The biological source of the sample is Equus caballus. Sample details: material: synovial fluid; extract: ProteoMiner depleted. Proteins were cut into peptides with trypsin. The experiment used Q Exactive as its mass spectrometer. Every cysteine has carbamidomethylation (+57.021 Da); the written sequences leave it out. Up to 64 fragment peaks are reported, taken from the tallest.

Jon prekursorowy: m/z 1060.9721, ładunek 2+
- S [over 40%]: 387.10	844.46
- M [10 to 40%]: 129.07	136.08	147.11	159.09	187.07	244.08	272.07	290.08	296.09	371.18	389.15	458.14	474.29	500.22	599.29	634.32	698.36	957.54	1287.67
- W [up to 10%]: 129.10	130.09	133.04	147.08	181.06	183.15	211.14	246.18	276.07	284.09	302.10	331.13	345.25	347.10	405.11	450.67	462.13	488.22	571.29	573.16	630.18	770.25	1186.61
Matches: {"ECDADGWTNDIPLCEVVK": "99%"}
Theoretical neutral mass: 2119.9191 Da; Bonds covered: 11 of 17; From protein: Complement factor H (CFH, F7E3H8); Location: 136-153; Order taken from the database: E1-C2, A4-W7, N9-D10, P12-L13
Fragment ions:
- 844.46: y7
- 387.10: b3-H2O
- 500.22: internal-PLCE
- 599.29: internal-PLCEV
- 272.07: b2-H2O
- 290.08: b2
- 1287.67: y11
- 389.15: internal-CEV
- 634.32: y5
- 371.18: internal-PLC
- 147.11: y1
- 159.09: imm W
- 957.54: y8
- 698.36: internal-PLCEVV
- 458.14: b4-H2O
- 187.07: internal-DA
- 474.29: y4
- 573.16: b5-H2O
- 1186.61: y10
- 276.07: internal-CD
- 302.10: internal-DAD
- 246.18: y2
- 405.11: b3
- 129.10: y1-H2O
- 347.10: internal-CDA
- 630.18: b6-H2O
- 331.13: internal-TND
- 462.13: internal-CDAD
- 130.09: y1-NH3
- 345.25: y3
- 133.04: imm C(cam)
- 183.15: internal-IP-CO
- 488.22: internal-CEVV
- 211.14: internal-IP